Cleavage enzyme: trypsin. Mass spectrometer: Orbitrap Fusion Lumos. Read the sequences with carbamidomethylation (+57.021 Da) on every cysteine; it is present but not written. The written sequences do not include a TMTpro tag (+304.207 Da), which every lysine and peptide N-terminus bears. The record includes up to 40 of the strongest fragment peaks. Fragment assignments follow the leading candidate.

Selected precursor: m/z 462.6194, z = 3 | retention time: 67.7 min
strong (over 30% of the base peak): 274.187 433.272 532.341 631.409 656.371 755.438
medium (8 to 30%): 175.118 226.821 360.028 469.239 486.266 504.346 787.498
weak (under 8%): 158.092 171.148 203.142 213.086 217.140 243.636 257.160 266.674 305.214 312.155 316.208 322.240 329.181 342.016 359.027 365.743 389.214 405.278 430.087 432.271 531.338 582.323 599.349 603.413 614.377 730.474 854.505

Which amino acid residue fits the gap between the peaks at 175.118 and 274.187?
Taking the difference yields 99.069, in agreement with valine (V), residue mass 99.068.

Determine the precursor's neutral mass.
Applying (m/z − 1.00728) × 3 yields 1384.836 Da.

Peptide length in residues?
Peptide length = 10 residues.

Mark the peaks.
m/z 175.118: y1 +R
m/z 274.187: y2 +V
m/z 389.214: y3 +D
m/z 486.266: y4 +P
m/z 243.636: y4++
m/z 599.349: y5 +L
m/z 656.371: y6 +G
m/z 755.438: y7 +V
m/z 854.505: y8 +V
m/z 433.272: b1 +Q
m/z 532.341: b2 +V
m/z 631.409: b3 +V
m/z 730.474: b4 +V
m/z 787.498: b5 +G
m/z 158.092: y1-NH3
m/z 257.160: y2-NH3
m/z 469.239: y4-NH3
m/z 582.323: y5-NH3
m/z 614.377: b3-NH3
m/z 405.278: a1
m/z 504.346: a2
m/z 603.413: a3
m/z 213.086: internal-PD
m/z 312.155: internal-PDV
m/z 305.214: intact tag

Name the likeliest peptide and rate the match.
QVVVGLPDVR (confidence 0.99)

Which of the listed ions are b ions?
b1, b2, b3, b4 and b5.

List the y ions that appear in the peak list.
y1, y2, y3, y4, y5, y6, y7 and y8.

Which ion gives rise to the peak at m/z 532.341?
Assignment for m/z 532.341: b2, i.e. the first 2 residues (QV), charge 1+.

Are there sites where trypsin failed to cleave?
No, none.